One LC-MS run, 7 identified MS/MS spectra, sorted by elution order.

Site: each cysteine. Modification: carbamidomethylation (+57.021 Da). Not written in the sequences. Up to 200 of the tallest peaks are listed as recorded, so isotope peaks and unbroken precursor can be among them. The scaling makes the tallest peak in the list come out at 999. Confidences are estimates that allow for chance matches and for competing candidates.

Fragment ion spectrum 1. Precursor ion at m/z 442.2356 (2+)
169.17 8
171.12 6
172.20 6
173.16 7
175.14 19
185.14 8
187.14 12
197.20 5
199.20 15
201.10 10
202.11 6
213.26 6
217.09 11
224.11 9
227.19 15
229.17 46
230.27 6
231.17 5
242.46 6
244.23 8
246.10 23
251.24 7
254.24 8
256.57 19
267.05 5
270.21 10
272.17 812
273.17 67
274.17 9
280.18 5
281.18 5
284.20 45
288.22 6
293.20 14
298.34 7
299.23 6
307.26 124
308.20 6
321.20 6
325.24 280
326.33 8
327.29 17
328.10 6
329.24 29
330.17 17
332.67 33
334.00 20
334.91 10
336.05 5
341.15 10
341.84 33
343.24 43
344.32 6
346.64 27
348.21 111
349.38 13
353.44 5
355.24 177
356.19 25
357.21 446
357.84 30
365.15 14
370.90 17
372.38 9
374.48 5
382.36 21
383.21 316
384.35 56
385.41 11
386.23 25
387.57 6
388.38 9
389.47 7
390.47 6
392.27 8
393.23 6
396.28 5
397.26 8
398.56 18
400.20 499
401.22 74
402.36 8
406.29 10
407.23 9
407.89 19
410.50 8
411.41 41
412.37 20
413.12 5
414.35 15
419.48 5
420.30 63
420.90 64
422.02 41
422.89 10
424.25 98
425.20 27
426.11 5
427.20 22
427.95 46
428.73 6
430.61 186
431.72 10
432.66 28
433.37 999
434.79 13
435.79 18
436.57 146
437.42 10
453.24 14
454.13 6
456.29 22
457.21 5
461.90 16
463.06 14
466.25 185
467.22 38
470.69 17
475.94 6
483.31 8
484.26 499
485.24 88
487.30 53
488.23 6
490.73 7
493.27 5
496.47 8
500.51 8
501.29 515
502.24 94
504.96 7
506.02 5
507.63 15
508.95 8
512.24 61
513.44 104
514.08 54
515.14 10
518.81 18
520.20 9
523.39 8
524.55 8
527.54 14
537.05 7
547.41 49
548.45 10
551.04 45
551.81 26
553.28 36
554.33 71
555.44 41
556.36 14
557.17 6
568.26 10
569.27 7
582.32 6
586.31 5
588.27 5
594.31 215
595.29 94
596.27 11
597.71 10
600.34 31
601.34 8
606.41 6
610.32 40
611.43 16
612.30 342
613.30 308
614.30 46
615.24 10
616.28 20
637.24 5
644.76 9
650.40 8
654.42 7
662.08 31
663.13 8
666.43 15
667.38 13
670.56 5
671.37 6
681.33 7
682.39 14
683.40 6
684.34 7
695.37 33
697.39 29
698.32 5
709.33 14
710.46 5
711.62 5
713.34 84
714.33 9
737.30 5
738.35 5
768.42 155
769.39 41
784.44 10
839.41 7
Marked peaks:
* 272.17 = y2 +PR
* 400.20 = y3 +Q
* 600.34 = y5 +AE
* 697.39 = y6 +P
* 284.20 = b3 +VSP
* 355.24 = b4 +A
* 484.26 = b5 +E
* 612.30 = b6 +Q
* 383.21 = y3-NH3
* 512.24 = y4-NH3
* 466.25 = b5-H2O
* 594.31 = b6-H2O
* 456.29 = a5
* 433.37 = parent-H2O++
* 356.19 = b4 13C
* 384.35 = y3-NH3 13C
* 401.22 = y3 13C
* 467.22 = b5-H2O 13C
* 485.24 = b5 13C
* 601.34 = y5 13C
* 698.32 = y6 13C
ID: VSPAEQPR
P(correct): 98%
Next best: none in contention
Bonds covered: 5 of 7
Precursor neutral mass: 882.457 Da

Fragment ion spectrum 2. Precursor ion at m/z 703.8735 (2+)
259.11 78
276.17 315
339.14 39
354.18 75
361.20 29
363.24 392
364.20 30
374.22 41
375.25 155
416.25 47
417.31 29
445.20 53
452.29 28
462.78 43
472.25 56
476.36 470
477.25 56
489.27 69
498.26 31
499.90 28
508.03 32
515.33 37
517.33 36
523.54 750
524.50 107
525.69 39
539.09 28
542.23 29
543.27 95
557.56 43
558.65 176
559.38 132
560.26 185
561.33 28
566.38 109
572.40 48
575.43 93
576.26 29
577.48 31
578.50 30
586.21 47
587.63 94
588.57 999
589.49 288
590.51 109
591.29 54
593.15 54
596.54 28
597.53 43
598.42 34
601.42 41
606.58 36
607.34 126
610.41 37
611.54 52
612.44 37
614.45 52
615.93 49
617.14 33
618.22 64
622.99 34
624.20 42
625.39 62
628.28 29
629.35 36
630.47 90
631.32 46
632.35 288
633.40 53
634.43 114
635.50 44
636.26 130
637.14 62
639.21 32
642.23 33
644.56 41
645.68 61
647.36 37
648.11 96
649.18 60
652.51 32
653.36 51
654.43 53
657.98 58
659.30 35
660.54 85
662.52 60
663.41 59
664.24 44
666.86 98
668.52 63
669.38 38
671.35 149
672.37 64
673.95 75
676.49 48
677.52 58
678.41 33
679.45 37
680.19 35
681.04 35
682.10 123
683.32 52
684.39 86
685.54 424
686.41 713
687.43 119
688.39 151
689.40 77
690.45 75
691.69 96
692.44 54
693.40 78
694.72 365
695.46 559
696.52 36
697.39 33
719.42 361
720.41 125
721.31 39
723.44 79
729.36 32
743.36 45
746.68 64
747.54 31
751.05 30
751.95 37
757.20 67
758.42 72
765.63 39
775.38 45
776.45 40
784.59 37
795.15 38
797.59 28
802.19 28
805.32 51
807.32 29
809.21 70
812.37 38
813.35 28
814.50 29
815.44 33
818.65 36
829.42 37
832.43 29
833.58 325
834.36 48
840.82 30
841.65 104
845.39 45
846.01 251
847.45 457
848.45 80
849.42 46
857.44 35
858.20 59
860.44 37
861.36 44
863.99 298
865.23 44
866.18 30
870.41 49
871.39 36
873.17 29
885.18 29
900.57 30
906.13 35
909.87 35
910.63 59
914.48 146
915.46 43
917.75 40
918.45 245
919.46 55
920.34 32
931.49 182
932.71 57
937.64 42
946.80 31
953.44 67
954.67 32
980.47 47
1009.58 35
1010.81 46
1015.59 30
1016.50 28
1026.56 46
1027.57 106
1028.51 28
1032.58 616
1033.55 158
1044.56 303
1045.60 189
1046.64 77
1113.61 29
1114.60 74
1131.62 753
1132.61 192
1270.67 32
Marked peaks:
* 363.24 = y3 +STR
* 476.36 = y4 +I
* 575.43 = y5 +V
* 632.35 = y6 +G
* 719.42 = y7 +S
* 847.45 = y8 +Q
* 918.45 = y9 +A
* 1032.58 = y10 +N
* 1131.62 = y11 +V
* 566.38 = y11++
* 630.47 = y12++ +Q
* 375.25 = b3 +FQV
* 489.27 = b4 +N
* 560.26 = b5 +A
* 688.39 = b6 +Q
* 775.38 = b7 +S
* 832.43 = b8 +G
* 931.49 = b9 +V
* 1044.56 = b10 +I
* 829.42 = y8-H2O
* 472.25 = b4-NH3
* 543.27 = b5-NH3
* 671.35 = b6-NH3
* 914.48 = b9-NH3
* 1026.56 = b10-H2O
* 1027.57 = b10-NH3
* 276.17 = y2 or b2
* 694.72 = parent-H2O++
* 364.20 = y3 13C
* 477.25 = y4 13C
* 561.33 = b5 13C
* 576.26 = y5 13C
* 633.40 = y6 13C
* 672.37 = b6-NH3 13C
* 689.40 = b6 13C
* 720.41 = y7 13C
* 848.45 = y8 13C
* 915.46 = b9-NH3 13C
* 919.46 = y9 13C
* 1028.51 = b10-NH3 13C
* 1033.55 = y10 13C
* 1045.60 = b10 13C
* 1132.61 = y11 13C
ID: FQVNAQSGVISTR
P(correct): 99%
Next best: none in contention
Bonds covered: 10 of 12
Precursor neutral mass: 1405.732 Da

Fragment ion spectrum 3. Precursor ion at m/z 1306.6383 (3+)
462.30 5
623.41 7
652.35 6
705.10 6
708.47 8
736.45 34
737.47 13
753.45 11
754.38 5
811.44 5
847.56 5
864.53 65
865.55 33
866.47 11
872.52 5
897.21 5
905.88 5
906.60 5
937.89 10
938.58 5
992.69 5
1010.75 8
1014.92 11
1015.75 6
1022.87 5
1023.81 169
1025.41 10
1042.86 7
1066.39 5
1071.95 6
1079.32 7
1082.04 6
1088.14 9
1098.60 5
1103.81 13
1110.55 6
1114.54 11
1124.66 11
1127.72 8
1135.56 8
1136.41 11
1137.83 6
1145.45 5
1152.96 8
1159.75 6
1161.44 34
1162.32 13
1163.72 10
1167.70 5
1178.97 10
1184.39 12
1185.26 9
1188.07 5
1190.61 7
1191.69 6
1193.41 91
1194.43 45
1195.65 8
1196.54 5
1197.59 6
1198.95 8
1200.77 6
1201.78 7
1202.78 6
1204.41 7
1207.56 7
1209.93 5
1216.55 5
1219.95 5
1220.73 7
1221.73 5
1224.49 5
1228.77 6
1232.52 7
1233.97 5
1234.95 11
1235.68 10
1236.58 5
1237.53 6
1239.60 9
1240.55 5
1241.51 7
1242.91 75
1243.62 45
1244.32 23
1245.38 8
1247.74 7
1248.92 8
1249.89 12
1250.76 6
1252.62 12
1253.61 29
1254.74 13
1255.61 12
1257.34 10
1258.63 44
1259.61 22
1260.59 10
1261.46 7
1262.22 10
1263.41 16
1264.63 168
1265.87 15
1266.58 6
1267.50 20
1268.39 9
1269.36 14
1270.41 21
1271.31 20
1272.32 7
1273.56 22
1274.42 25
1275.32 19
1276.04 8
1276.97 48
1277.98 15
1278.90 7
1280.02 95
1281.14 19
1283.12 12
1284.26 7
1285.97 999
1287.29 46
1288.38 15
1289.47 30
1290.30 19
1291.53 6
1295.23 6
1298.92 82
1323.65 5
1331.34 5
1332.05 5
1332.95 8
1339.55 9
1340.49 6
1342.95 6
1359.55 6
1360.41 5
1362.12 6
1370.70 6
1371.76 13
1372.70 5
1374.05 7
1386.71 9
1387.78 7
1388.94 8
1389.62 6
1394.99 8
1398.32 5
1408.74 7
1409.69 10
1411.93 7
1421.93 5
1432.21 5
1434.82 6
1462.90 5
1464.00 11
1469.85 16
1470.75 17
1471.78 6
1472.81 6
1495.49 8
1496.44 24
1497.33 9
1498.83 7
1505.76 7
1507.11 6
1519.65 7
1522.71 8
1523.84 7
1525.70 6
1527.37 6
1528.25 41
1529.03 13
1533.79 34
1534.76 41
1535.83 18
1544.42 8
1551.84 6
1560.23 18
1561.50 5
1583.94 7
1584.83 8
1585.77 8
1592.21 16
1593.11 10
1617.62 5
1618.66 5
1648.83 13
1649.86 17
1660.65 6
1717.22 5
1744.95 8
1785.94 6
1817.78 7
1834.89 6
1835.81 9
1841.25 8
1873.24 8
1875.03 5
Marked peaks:
* 1258.63 = y11
* 1533.79 = y13 +FQ
* 736.45 = b6
* 864.53 = b7 +K
* 1193.41 = b21++
* 1161.44 = b31+++
* 1534.76 = b14-H2O
* 737.47 = b6 13C
* 865.55 = b7 13C
* 1259.61 = y11 13C
* 1535.83 = b14-H2O 13C
ID: REHSLIKPYQGVGSSSM(+15.99)PLWDFQGSTM(+15.99)LTSQYVR
P(correct): 90%
Next best: none in contention
Bonds covered: 5 of 33
Precursor neutral mass: 3916.893 Da

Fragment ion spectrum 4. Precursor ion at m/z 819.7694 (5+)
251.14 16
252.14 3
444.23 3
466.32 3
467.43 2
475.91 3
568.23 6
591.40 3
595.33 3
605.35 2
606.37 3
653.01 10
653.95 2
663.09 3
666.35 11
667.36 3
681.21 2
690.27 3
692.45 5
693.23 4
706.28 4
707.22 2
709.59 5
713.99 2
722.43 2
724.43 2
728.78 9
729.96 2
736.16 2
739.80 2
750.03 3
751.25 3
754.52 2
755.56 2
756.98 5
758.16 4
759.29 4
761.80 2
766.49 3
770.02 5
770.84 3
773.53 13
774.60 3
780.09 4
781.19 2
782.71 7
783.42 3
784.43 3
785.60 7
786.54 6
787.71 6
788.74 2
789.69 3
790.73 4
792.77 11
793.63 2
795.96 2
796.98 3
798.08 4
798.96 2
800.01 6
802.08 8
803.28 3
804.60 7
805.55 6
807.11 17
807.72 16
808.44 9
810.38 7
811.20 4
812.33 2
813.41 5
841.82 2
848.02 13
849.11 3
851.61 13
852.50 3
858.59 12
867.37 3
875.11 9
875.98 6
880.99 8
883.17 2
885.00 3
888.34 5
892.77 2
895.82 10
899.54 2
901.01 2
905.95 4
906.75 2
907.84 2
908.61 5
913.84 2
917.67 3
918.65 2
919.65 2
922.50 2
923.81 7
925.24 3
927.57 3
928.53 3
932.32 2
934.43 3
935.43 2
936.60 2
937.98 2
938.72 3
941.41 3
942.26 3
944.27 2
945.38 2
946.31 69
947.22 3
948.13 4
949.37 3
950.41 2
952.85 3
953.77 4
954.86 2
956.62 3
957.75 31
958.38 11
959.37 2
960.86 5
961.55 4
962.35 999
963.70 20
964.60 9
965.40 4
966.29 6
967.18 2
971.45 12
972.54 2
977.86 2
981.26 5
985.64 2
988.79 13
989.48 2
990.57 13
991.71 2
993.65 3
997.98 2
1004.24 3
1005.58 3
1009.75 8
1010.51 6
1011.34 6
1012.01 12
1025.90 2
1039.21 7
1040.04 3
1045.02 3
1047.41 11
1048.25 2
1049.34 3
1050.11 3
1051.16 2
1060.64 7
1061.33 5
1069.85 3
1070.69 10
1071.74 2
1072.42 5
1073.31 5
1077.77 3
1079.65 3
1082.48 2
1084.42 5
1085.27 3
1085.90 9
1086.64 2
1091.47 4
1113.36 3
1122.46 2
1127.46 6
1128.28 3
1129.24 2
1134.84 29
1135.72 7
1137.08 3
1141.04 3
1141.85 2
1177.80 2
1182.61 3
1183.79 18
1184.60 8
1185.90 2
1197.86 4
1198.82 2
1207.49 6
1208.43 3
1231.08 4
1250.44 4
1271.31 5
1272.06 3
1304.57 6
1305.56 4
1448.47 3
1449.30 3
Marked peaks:
* 1134.84 = y29+++
* 963.70 = b25+++
ID: HIPGAAFFDIDQCSDRTSPYDHM(+15.99)LPGAEHFAEYAGR
P(correct): 90%
Next best: none in contention
Bonds covered: 2 of 35
Precursor neutral mass: 4093.811 Da

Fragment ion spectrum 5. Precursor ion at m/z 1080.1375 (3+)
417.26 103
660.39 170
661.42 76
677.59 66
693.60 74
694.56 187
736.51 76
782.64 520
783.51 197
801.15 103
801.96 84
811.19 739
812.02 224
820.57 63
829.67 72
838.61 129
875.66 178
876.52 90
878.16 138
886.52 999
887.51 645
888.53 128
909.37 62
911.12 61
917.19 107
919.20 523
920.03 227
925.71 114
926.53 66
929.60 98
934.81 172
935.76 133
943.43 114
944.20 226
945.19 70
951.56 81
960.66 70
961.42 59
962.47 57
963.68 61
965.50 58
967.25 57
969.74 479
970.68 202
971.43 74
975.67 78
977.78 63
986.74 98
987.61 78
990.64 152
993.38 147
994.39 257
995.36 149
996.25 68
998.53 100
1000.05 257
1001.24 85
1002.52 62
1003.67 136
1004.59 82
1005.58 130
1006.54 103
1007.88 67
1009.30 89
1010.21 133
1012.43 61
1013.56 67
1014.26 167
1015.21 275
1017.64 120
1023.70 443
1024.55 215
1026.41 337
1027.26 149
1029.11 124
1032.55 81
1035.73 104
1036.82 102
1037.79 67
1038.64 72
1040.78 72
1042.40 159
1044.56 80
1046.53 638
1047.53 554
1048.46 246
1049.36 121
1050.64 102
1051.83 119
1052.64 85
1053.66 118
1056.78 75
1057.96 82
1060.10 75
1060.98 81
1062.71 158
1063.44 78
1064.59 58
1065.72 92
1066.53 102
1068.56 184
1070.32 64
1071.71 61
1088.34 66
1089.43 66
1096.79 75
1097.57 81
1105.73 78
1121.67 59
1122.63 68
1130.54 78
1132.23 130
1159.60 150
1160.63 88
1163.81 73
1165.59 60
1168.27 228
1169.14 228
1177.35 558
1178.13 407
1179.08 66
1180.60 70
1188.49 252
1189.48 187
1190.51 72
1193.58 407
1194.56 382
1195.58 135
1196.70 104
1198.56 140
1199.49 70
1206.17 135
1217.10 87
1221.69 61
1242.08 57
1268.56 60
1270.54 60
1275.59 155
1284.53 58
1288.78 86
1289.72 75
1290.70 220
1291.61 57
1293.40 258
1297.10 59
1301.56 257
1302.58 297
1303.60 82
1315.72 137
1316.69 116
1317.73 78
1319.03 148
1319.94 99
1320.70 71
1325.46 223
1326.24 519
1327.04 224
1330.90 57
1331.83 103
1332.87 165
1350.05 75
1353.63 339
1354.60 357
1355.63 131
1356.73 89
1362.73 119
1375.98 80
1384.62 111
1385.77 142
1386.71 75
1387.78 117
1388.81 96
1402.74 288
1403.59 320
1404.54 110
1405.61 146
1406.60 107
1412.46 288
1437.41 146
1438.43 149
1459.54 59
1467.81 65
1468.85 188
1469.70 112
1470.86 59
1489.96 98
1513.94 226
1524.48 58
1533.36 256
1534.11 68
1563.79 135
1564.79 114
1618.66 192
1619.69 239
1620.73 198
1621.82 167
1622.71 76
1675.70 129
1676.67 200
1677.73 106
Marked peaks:
* 417.26 = y3 +LER
* 660.39 = y6 +GSV
* 886.52 = y8 +PE
* 1046.53 = y9 +C
* 1193.58 = y10 +F
* 1353.63 = y11 +C
* 1563.79 = y13 +PL
* 782.64 = y13++
* 811.19 = y14++ +G
* 875.66 = y15++ +E
* 919.20 = y16++ +S
* 969.74 = y17++ +T
* 1026.41 = y18++ +L
* 1188.49 = b10
* 1301.56 = b11 +L
* 1618.66 = b14 +TSE
* 1675.70 = b15 +G
* 838.61 = b15++
* 943.43 = b17++ +PL
* 1023.70 = b18++ +C
* 1177.35 = b20++ +FC
* 1284.53 = b11-NH3
* 1384.62 = b12-H2O
* 1402.74 = b25-H2O++ or b12
* 661.42 = y6 13C
* 887.51 = y8 13C
* 1189.48 = b10 13C
* 1194.56 = y10 13C
* 1354.60 = y11 13C
* 1564.79 = y13 13C
* 1619.69 = b14 13C
ID: NVSECSHDCVLTSEGPLCFCPEGSVLER
P(correct): 99%
Next best: none in contention
Bonds covered: 12 of 27
Precursor neutral mass: 3237.391 Da

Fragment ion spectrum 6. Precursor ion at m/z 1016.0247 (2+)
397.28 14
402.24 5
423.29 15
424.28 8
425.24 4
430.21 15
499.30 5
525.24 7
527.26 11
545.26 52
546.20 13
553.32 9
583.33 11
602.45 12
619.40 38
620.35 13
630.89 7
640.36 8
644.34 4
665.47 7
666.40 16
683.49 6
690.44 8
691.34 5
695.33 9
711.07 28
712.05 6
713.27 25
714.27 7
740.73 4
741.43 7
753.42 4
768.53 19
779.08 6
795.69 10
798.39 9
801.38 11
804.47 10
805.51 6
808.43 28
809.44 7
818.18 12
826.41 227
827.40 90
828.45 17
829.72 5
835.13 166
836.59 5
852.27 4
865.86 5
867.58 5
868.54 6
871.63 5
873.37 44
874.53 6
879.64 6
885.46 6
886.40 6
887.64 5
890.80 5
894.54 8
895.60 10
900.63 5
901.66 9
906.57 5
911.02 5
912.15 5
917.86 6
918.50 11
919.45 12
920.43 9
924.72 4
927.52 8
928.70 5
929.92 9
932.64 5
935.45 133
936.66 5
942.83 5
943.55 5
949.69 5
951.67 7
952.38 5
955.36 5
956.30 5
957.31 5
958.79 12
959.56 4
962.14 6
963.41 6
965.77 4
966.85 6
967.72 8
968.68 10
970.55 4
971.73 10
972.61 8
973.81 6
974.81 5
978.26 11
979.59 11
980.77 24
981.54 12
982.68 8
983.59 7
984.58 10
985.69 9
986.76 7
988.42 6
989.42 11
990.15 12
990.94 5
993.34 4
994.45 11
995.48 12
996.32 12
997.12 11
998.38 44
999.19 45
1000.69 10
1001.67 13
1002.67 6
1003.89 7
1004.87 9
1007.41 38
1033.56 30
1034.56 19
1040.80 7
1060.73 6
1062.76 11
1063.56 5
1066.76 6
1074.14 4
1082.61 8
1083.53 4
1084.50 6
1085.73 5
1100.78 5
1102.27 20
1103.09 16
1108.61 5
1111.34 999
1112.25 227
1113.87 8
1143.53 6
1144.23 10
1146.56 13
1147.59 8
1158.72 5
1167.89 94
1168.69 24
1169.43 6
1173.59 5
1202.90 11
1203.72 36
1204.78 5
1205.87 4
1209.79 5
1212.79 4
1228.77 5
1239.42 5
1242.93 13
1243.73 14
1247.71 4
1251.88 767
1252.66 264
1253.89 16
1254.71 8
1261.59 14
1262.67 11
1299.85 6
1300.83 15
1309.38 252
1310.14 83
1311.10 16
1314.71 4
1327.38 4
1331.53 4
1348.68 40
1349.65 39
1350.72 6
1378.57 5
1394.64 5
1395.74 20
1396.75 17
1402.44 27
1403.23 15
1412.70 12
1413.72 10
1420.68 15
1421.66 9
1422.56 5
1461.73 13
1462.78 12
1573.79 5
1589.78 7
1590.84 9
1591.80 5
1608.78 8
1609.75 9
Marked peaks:
* 619.40 = y5
* 1033.56 = y9
* 1348.68 = y12 +SDI
* 980.77 = b9-H2O
* 1395.74 = b13-NH3
* 620.35 = y5 13C
* 1034.56 = y9 13C
* 1349.65 = y12 13C
* 1396.75 = b13-NH3 13C
ID: QLSIQISDINDNAPVFEK
P(correct): 90%
Next best: none in contention
Bonds covered: 3 of 17
Precursor neutral mass: 2030.035 Da

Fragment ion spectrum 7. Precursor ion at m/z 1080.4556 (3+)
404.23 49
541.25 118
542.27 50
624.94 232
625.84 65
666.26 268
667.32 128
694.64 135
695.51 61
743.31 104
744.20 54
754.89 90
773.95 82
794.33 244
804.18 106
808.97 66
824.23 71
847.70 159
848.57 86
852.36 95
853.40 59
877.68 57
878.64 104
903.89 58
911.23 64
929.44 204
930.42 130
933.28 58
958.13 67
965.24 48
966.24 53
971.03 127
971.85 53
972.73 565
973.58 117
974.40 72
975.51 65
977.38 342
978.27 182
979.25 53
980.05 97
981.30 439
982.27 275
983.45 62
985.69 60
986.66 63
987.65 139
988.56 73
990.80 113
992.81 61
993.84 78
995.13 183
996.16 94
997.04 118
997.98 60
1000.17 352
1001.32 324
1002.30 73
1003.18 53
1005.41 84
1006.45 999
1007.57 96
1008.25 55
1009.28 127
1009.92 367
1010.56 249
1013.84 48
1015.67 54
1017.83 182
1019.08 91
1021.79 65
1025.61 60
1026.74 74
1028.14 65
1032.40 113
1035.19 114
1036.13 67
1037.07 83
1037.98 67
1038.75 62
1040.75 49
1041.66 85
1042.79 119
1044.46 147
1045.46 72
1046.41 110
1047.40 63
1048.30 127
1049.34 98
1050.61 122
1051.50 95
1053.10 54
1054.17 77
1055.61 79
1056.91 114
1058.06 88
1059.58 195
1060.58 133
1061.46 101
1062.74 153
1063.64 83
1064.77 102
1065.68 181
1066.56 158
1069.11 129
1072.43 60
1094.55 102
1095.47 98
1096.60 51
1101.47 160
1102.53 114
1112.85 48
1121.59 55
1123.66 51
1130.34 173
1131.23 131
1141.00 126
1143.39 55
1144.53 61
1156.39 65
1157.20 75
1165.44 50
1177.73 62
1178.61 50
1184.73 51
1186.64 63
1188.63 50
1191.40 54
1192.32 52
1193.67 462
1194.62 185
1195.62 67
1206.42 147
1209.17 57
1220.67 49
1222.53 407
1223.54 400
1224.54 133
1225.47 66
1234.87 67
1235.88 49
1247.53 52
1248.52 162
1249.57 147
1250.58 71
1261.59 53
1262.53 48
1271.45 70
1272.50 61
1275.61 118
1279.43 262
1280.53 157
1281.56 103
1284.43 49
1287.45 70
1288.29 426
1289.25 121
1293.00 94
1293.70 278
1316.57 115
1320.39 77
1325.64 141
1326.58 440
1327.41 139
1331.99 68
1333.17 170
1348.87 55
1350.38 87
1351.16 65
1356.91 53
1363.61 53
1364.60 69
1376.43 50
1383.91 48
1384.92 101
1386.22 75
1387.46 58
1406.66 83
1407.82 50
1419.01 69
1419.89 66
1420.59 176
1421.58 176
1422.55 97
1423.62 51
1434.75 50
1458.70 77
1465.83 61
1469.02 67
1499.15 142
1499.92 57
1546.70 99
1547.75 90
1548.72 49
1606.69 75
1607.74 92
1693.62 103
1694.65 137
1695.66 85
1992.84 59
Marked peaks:
* 404.23 = y3 +CPK
* 541.25 = y4 +H
* 743.31 = y6 +SD
* 929.44 = y7 +W
* 1044.46 = y8 +D
* 1101.47 = y9 +G
* 1248.52 = y10 +F
* 624.94 = y10++
* 1363.61 = y11 +D
* 1420.59 = y12 +G
* 1606.69 = y13 +W
* 1693.62 = y14 +S
* 903.89 = y15++ +L
* 1009.92 = y18++ +GPG
* 1130.34 = y20++ +LQ
* 666.26 = b5
* 852.36 = b7 +GE
* 1094.55 = b9 +EL
* 1222.53 = b10 +Q
* 773.95 = b14++
* 1293.00 = b23++
* 1350.38 = b24++ +D
* 981.30 = b8 or y17++
* 1546.70 = b14 or y27++
* 542.27 = y4 13C
* 667.32 = b5 13C
* 744.20 = y6 13C
* 853.40 = b7 13C
* 930.42 = y7 13C
* 1045.46 = y8 13C
* 1102.53 = y9 13C
* 1249.57 = y10 13C
* 1421.58 = y12 13C
* 1607.74 = y13 13C
ID: FRCSDGEELQGPGLSWGDFGDWSDHCPK
P(correct): 99%
Next best: none in contention
Bonds covered: 18 of 27
Precursor neutral mass: 3238.345 Da

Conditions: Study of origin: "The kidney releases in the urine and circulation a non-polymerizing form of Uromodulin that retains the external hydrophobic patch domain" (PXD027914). The sample is from Homo sapiens. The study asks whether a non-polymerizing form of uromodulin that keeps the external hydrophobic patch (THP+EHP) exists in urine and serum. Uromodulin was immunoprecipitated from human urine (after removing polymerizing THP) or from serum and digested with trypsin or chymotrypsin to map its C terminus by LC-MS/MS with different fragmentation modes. Experimental condition: method: Orbitrap Fusion Lumos, trypsin digest, CID. Digestion: trypsin. Fragmentation mode: CID. Expect fragment mass errors of up to 0.5 m/z.